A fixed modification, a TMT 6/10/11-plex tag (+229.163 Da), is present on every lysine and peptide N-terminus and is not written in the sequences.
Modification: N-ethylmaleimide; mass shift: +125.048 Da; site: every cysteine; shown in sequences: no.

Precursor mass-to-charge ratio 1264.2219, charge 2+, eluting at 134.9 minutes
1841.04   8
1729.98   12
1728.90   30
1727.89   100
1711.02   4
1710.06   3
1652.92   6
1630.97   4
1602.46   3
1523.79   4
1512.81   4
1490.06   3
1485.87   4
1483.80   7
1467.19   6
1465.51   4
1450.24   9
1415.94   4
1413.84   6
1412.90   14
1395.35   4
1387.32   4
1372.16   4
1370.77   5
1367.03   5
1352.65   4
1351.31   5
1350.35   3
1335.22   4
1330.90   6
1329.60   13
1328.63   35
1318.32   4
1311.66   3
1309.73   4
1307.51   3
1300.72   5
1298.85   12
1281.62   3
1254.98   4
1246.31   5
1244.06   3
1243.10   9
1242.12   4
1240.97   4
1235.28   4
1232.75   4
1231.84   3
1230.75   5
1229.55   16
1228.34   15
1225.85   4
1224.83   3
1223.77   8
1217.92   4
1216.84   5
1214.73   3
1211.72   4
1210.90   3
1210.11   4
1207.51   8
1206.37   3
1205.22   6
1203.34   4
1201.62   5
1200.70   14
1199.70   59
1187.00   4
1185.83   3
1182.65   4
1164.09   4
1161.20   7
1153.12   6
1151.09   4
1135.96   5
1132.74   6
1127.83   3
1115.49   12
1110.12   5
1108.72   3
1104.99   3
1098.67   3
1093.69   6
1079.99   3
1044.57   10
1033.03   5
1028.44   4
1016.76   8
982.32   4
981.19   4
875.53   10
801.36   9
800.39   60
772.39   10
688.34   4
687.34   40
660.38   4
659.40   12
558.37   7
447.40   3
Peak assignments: y2+ 447.40, y4+ 659.40, y6+ 875.53, y9+ 1199.70, y10+ 1298.85, y11+ 1412.90, y12+ 1483.80, y13+ 1630.97, y14+ 1727.89, y15+ 1841.04, b3+ 558.37, b4+ 687.34, b5+ 800.39, b7+ 1044.57, b8+ 1115.49, b9+ 1229.55, b10+ 1328.63, b13+ 1652.92, y9-NH3+ 1182.65, y14-NH3+ 1711.02, b8-NH3+ 1098.67, b10-NH3+ 1311.66, a5+ 772.39, a10+ 1300.72, y4+ M+1 660.38, b4+ M+1 688.34, b5+ M+1 801.36, y9+ M+1 1200.70, b9+ M+1 1230.75, b10+ M+1 1329.60, y11+ M+1 1413.84, y14+ M+1 1728.90
Rank 1: DVNEIPFANVPNISELVAK
Certainty: very strong, 99%
Modifications: only the fixed ones; Theoretical neutral mass: 2526.4099 Da; Precursor error: +7.6 ppm; Matched intensity: 62%; Backbone bonds with an ion: 11 of 18; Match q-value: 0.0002; Protein match: Protein mono-ADP-ribosyltransferase PARP4 (Parp4, E9PYK3); Protein positions: 1175-1193; Order not shown by the fragments: D1-N3, P11-I13, S14-E15, L16-V17, A18-K19

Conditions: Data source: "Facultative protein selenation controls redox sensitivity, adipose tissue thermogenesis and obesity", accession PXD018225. The origin of the sample is Mus musculus. For digestion, trypsin was used. Acquisition details: instrument LTQ Orbitrap Velos, fragmentation CID. MS2 resolution: low (0.5 m/z tolerance).